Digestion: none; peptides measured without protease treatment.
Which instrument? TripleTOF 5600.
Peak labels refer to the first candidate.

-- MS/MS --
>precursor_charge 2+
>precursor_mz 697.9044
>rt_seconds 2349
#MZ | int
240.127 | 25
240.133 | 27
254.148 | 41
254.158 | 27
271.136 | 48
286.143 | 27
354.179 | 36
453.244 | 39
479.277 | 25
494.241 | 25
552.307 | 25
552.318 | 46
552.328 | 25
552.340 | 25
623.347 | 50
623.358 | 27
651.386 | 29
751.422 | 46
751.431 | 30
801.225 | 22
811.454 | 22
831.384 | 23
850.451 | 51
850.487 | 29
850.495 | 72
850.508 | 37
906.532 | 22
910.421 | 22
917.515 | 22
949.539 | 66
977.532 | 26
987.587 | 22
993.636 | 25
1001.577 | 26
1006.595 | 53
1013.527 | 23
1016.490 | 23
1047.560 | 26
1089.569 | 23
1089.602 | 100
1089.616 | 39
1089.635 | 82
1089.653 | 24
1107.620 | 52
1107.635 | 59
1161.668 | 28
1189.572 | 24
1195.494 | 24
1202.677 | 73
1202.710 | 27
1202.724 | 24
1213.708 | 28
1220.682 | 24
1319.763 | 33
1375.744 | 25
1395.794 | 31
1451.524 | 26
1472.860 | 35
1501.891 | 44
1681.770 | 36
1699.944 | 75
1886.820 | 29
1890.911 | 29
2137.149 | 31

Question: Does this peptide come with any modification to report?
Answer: No, nothing to report.

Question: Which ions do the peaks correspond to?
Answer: b5 = 354.179, b6 +V = 453.244, b7 +V = 552.318, b8 +A = 623.347, b10 +GA = 751.422, b11 +V = 850.487, b12 +V = 949.539, b13 +G = 1006.595, b14 +T = 1107.620, b15 +L = 1220.682, b16 +V = 1319.763, b14-H2O = 1089.602, b15-H2O = 1202.677

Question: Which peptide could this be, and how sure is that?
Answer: GPGAAVVAGAVVGTLVG
Reliability: very strong, 98%
Close rivals: n/a

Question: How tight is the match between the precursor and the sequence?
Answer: That is an error of +1.0 ppm, since the calculated m/z is 697.9037.

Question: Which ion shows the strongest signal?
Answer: That peak, m/z 1089.602, is b14-H2O: the first 14 residues (GPGAAVVAGAVVGT), charge 1+ after loss of water.